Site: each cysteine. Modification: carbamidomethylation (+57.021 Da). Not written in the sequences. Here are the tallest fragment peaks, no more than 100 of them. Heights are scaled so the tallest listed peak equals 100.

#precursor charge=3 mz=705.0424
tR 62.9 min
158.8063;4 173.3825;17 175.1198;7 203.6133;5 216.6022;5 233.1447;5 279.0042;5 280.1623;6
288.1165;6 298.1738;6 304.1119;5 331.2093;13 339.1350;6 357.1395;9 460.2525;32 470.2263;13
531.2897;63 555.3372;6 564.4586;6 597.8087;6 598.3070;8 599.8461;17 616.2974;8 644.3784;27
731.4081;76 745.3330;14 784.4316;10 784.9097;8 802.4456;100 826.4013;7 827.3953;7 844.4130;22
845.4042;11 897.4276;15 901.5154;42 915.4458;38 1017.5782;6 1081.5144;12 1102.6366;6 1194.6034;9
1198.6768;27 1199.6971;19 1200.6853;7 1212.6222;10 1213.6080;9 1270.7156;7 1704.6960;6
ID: DATSLQEVAPSLVASLAEGVR
P(correct): 99%
Modifications: none
Formula: C90H153N25O33
Precursor error: -0.4 ppm
Species: Ferrimicrobium acidiphilum
Precursor neutral mass: 2112.105 Da
Fragment assignments: 175.12 -> y1, 288.12 -> b3, 331.21 -> y3, 357.14 -> b4-H2O, 460.25 -> y4, 470.23 -> b5-H2O, 531.29 -> y5, 599.85 -> y12^2, 616.30 -> b6, 644.38 -> y6, 731.41 -> y7, 745.33 -> b7, 784.43 -> y8-H2O, 802.45 -> y8, 826.40 -> b8-H2O, 844.41 -> b8, 897.43 -> b9-H2O, 901.52 -> y9, 915.45 -> b9, 1081.51 -> b11-H2O, 1194.60 -> b12-H2O, 1198.68 -> y12, 1212.62 -> b12

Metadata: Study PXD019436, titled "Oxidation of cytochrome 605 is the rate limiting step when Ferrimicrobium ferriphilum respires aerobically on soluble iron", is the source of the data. The sample was obtained from Ferrimicrobium acidiphilum DSM 19497. Sample details: strain: DSM 19497; material: cells. Protease for the digest: trypsin. The measurements used Orbitrap Fusion as the mass spectrometer and HCD for fragmentation.